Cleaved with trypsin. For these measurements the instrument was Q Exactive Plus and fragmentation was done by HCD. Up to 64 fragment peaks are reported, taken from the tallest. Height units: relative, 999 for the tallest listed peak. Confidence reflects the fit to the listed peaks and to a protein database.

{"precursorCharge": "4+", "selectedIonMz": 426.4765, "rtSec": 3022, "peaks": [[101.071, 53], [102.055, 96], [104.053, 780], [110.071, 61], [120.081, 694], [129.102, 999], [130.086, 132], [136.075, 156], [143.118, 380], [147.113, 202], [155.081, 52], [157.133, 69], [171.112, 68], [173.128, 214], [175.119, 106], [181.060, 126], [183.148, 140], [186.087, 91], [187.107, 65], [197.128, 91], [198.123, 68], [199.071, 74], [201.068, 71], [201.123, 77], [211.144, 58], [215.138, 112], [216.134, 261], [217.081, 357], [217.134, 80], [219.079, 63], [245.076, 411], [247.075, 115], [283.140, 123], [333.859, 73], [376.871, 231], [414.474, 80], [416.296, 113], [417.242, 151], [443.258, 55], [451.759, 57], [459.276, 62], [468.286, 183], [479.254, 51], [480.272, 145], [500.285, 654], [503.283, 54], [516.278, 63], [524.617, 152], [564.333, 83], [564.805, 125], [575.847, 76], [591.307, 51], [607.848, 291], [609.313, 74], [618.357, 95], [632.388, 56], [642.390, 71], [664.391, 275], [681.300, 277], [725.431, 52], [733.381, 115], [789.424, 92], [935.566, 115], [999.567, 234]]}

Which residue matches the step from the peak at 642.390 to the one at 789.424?
With a residue mass of 147.035, methionine (M) with oxidation matches the gap of 147.034.

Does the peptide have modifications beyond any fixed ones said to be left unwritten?
Yes (oxidation on M9).

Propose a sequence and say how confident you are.
MDEISKPLM(ox)IRPEK
Reliability: 0.99

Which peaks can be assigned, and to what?
102.06 → E immonium
104.05 → M immonium
129.10 → y1-18
130.09 → y1-17
147.11 → y1
187.11 → y3^2
219.08 → a2
247.08 → b2
333.86 → y8^3
443.26 → y11^3
451.76 → y7^2
468.29 → y8-64^2
500.29 → y8^2
524.62 → y13^3
564.33 → y9^2
575.85 → y10-64^2
607.85 → y10^2
632.39 → y11-64^2
642.39 → y5
664.39 → y11^2
725.43 → y6-64
789.42 → y6
935.57 → y8-64
999.57 → y8

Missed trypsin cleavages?
None present.